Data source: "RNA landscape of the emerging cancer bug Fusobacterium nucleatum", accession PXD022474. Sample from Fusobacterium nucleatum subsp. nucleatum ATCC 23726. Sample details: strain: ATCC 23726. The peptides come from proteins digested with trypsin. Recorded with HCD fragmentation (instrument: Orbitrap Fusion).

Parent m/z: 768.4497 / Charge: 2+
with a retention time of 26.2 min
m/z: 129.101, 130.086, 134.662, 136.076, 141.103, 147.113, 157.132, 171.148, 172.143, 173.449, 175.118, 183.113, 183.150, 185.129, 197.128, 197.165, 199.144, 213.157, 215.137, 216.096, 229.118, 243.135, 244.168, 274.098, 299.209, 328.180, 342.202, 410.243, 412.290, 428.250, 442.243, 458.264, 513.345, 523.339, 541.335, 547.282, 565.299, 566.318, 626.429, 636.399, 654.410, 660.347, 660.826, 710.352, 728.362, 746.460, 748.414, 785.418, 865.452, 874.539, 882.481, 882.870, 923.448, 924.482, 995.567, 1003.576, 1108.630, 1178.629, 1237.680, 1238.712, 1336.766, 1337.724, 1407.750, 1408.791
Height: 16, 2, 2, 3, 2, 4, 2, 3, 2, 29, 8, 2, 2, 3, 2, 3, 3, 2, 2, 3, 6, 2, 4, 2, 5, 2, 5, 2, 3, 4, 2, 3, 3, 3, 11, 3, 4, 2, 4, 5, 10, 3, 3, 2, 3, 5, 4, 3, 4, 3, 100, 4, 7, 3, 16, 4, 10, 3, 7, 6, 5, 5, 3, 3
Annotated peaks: [(175.118, "y1"), (458.264, "y4"), (785.418, "y8"), (882.481, "y9"), (995.567, "y10"), (1108.630, "y11"), (1237.680, "y12"), (1336.766, "y13"), (299.209, "b3"), (428.250, "b4"), (541.335, "b5"), (654.410, "b6"), (865.452, "y9-17"), (183.113, "b2-17"), (410.243, "b4-18"), (636.399, "b6-18"), (172.143, "a2"), (197.128, "int. PV"), (215.137, "int. EL-28"), (229.118, "int. VE"), (243.135, "int. EL"), (342.202, "int. VEL")]
ID: KAVELIPGGVNSPVR
Confidence: 99%
PTMs: none; Elemental formula: C68H118N20O20; Monoisotopic mass: 1534.8831 Da; Matched intensity: 55%; Bond coverage: 8 of 14; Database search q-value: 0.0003; Protein: Glutamate-1-semialdehyde 2,1-aminomutase (hemL, Q8RFY7); Location: 12-26; Taxon: Fusobacterium nucleatum; Measured neutral mass: 1534.885 Da